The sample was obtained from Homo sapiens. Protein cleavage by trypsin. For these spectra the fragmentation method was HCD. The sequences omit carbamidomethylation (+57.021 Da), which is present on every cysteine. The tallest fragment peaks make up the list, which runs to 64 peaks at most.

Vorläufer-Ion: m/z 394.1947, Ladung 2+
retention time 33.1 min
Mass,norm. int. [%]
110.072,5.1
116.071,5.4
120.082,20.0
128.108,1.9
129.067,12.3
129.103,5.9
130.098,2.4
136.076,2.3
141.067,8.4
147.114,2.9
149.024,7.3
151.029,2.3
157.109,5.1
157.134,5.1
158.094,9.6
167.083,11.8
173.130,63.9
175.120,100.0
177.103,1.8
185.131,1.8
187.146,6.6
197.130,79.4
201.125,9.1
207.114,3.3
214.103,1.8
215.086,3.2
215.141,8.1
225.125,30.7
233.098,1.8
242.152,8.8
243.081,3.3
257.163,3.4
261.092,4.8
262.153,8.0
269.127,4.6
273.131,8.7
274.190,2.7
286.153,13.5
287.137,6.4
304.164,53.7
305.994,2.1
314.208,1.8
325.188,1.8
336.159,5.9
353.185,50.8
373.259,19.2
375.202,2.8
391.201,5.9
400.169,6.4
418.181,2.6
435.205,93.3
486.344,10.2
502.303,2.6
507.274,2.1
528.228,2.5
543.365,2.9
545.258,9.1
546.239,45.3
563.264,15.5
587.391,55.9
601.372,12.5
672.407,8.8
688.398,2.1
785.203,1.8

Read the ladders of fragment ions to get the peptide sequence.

Neutral precursor mass: 786.375 Da, from m/z 394.1947 at charge 2+.

Reading the y ions from the C-terminus, with water plus a proton (19.018) as the start:
y1 175.120: +156.102 = R
y2 304.164: +129.044 = E
y3 435.205: +131.041 = M
y4 563.264: +128.059 = Q
Remainder from the last y ion to MH+: 224.12 = a gap, not read here

Beginning at a proton (1.007), read the b ions from the N-terminus:
b(n) 225.125: +224.118 = a gap, not read here
b(n) 353.185: +128.060 = Q
From: last b ion; to: whole peptide (MH+ - H2O); difference: 416.19 = a gap, not read here

Reading, N- to C-terminus: <224.118>QMER (unresolved stretches are given as masses).

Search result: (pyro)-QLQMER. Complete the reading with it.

Gap 224.118 -> (pyro)-QL (224.116)
Total: 786.369 Da calculated, 786.375 Da from the precursor.

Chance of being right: 0.95
Peak assignments: 175.120 -> y1, 304.164 -> y2, 435.205 -> y3, 563.264 -> y4, 225.125 -> b2, 353.185 -> b3, 157.109 -> y1-18, 158.094 -> y1-17, 286.153 -> y2-18, 287.137 -> y2-17, 418.181 -> y3-17, 545.258 -> y4-18, 546.239 -> y4-17, 273.131 -> y4-18^2, 207.114 -> b2-18, 336.159 -> b3-17, 197.130 -> a2, 325.188 -> a3, 233.098 -> int. ME-28, 242.152 -> int. LQ, 243.081 -> int. ME-18, 261.092 -> int. ME